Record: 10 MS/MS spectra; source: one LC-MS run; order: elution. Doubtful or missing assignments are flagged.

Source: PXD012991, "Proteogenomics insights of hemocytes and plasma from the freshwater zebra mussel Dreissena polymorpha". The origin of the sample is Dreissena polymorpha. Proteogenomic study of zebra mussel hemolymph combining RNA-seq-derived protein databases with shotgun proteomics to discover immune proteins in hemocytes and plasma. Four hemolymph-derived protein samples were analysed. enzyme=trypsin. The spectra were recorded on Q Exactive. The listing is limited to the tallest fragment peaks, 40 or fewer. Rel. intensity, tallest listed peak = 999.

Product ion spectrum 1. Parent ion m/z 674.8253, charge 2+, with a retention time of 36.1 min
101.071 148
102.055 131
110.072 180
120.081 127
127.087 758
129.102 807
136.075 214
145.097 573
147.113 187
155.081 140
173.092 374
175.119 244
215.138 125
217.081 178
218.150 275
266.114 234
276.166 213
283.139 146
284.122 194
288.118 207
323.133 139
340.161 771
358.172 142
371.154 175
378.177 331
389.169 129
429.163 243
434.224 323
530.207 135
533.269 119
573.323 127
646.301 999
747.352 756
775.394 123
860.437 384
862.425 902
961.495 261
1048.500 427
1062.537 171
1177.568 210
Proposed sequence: EK[+43.0058]GMITPDTDAK, high
Peak annotations:
mz,ion
646.301,y6
129.102,y1-H2O
340.161,b3-H2O
747.352,y7
1048.500,y10
860.437,y8
434.224,y4
218.150,y2
429.163,internal PDTD
288.118,internal TDA
284.122,b2-NH3
147.113,y1
283.139,b2-H2O
358.172,b3
102.055,a1

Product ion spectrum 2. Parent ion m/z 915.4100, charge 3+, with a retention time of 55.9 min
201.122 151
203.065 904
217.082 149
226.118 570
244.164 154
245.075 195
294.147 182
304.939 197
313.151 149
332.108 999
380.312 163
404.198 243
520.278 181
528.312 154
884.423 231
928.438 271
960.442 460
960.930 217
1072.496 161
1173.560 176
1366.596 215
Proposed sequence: SDEYDTISPQLQETHDYEGLQM[+15.9949]K picked at isotope +1, high
Peak annotations:
mz,ion
332.108,b3
203.065,b2
226.118,internal PQ
960.442,y16²⁺
928.438,y16-CH4SO²⁺
404.198,y3-H2O
884.423,y7
1366.596,y11
245.075,internal DE
294.147,y2
528.312,y5-CH4SO
201.122,internal IS
313.151,internal SPQ
217.082,internal DT

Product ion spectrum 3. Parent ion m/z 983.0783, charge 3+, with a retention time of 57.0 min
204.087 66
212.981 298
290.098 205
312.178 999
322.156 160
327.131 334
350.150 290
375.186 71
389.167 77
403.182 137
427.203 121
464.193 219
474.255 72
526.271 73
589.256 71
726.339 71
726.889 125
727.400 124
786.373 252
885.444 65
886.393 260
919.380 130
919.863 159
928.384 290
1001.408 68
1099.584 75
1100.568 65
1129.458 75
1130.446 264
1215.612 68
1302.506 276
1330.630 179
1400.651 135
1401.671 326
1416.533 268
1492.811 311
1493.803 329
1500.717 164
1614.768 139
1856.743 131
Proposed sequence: VSSDLWSEGEPNDLNGDEDC[+57.0215]AEVDHR picked at isotope +2, high
Peak annotations:
mz,ion
312.178,y2
327.131,internal PND
928.384,y16²⁺
1302.506,y11
1416.533,y12
1130.446,y9
886.393,y7
290.098,internal SSD
919.863,y16-NH3²⁺
403.182,internal SSDL
919.380,y16-H2O²⁺
427.203,y3
389.167,b4
1129.458,y20²⁺
526.271,y4
726.339,y6
1001.408,y8

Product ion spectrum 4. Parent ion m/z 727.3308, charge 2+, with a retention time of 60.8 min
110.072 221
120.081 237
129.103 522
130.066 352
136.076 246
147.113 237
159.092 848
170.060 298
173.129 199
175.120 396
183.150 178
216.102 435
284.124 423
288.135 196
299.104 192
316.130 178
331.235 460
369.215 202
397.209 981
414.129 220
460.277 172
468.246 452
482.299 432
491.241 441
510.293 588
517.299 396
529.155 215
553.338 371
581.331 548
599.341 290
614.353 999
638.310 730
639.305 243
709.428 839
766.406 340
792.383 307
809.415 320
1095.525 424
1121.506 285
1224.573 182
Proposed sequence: WEDDVK[+43.0058]FGMQR, high
Peak annotations:
mz,ion
159.092,immonium W
638.310,y5
491.241,y4
175.120,y1
809.415,y6
792.383,y6-NH3
1121.506,y9-NH3
120.081,immonium F
288.135,a2
316.130,b2

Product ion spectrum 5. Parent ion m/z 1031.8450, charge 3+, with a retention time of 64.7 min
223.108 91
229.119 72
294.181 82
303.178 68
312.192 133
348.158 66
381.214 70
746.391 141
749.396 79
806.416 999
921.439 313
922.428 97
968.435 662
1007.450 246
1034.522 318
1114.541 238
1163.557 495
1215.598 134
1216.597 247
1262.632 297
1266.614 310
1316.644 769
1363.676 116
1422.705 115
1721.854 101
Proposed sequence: YSPITTTTYSASVNDKTVELDGPYSVAGR picked at isotope +1, high
Peak annotations:
mz,ion
806.416,y8
1316.644,y25²⁺
1163.557,y11
1034.522,y10
921.439,y9
1262.632,y12
1114.541,y21²⁺
746.391,y14²⁺
1215.598,y23²⁺
312.192,internal PIT
1363.676,y13
223.108,a2
294.181,internal PIT-H2O
749.396,y7
229.119,internal VE
303.178,y3
348.158,b3

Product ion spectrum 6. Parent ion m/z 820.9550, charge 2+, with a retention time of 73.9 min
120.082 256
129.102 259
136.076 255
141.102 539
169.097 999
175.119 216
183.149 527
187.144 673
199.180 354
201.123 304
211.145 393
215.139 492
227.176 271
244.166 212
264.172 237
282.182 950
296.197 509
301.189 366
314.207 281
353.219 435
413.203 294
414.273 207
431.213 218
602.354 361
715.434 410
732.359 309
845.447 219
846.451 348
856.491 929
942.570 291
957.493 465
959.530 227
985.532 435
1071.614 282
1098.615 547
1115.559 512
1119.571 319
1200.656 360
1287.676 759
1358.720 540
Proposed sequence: APLASEENILSTLGPK picked at isotope +1, very high
Peak annotations:
mz,ion
169.097,b2
282.182,b3
1287.676,y12
187.144,internal TL-CO
1358.720,y13
141.102,a2
183.149,internal PL-CO
296.197,internal ILS-H2O
215.139,internal TL
353.219,b4
715.434,y7
211.145,internal PL
301.189,y3
602.354,y6
1200.656,y11
199.180,internal IL-CO
201.123,internal LS
942.570,y9
1071.614,y10
314.207,internal ILS
227.176,internal IL
129.102,y1-H2O
264.172,b3-H2O
244.166,y2
414.273,y4

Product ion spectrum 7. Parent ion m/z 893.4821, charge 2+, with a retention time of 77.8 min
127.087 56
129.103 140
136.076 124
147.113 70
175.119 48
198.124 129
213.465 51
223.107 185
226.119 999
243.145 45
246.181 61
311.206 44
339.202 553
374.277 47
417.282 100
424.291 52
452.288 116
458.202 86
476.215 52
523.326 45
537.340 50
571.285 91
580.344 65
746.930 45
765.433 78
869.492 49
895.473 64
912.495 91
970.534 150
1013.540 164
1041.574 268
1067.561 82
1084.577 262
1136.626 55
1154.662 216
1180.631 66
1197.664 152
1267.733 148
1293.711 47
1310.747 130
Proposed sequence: SYPQLLATFNAYK[+43.0058]VK, moderate
Peak annotations:
mz,ion
339.202,internal PQL
1084.577,y9
223.107,a2
1013.540,y8
1197.664,y10
129.103,y1-H2O
1310.747,y11
136.076,immonium Y
452.288,internal PQLL
417.282,y3
912.495,y7
571.285,b5-H2O
458.202,b4-H2O
1067.561,y9-NH3
765.433,y6
147.113,y1
1180.631,y10-NH3
580.344,y4
895.473,y7-NH3
246.181,y2
476.215,b4
1293.711,y11-NH3
523.326,internal PQLLA

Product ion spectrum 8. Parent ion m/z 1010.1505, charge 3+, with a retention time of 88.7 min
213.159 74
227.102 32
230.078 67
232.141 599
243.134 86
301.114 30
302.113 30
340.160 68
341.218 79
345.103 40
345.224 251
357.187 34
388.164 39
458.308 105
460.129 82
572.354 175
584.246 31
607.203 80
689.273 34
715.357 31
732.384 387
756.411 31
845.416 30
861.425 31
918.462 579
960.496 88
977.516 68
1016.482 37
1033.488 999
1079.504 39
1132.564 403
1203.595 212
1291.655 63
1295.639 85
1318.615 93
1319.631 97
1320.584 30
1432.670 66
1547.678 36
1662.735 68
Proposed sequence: VIQGK[+43.0058]GFGFIEFDDNDAVDWC[+57.0215]NLIGR, high
Peak annotations:
mz,ion
1033.488,y8
232.141,y2
918.462,y7
1132.564,y9
732.384,y6
345.224,y3
1203.595,y10
572.354,y5
458.308,y4
1318.615,y11
960.496,b9-NH3
243.134,internal IE
460.129,internal DDND
341.218,b3
213.159,b2
977.516,b9
1662.735,y14
230.078,internal DN
1432.670,y12
345.103,internal DDN
388.164,internal C[+57.0215]NL
1016.482,y8-NH3
1547.678,y13
357.187,internal QGK[+43.0058]
756.411,b7-NH3
715.357,y6-NH3
301.114,internal NDA
302.113,internal DW

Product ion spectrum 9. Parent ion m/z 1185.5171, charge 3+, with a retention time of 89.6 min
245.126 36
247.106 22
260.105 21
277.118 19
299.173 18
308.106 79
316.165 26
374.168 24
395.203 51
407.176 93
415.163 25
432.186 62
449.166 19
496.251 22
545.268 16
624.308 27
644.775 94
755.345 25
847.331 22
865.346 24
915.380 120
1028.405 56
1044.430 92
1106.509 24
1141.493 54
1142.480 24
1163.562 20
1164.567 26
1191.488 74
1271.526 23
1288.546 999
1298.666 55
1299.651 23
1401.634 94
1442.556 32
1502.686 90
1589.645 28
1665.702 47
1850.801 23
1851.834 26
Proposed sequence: FC[+57.0215]VLDDDYIGDEFIGQYTIPFEC[+57.0215]MQTGYR picked at isotope +2, high; else FC[+57.0215]VLDDDYIGDEFIGQ[+0.9840]YTIPFEC[+57.0215]MQTGYR picked at isotope +1, very low
Peak annotations, taking the likeliest candidate:
mz,ion
1288.546,y10
915.380,y7
1401.634,y11
644.775,y10²⁺
407.176,b3
1044.430,y8
1502.686,y12
308.106,b2
1191.488,y9
1028.405,b8
1141.493,b9
395.203,y3
245.126,internal PF
1442.556,b12
1589.645,b13
624.308,y5
755.345,y6
374.168,internal PFE
865.346,b7
1850.801,y15
1271.526,y10-NH3
496.251,y4
847.331,b7-H2O
260.105,internal C[+57.0215]V
449.166,internal GDEF
277.118,internal EF
299.173,internal IGQ

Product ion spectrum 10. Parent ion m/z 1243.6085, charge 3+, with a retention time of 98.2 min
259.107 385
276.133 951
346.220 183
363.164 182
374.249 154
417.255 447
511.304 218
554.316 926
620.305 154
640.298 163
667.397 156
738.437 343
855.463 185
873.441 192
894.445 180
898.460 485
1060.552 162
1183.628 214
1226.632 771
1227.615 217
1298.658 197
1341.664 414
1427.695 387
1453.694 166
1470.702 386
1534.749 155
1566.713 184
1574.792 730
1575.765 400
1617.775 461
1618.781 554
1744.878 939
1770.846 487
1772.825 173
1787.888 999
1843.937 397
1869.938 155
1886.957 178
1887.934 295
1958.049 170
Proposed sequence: FQSSAVM[+15.9949]ALQEASEAYLVGLFEDTNLC[+57.0215]AIHAK[+43.0058]R, high
Peak annotations:
mz,ion
1787.888,y15
276.133,b2
554.316,y4
1226.632,y10
1618.781,y13 isotope
1770.846,y15-NH3
898.460,y7
1617.775,y13
417.255,y3
1341.664,y11
1470.702,y12
259.107,b2-NH3
738.437,y6
1566.713,b15
346.220,y2
363.164,b3
894.445,y15²⁺
1886.957,y16
1453.694,y12-NH3
667.397,y5
1869.938,y16-NH3
620.305,b6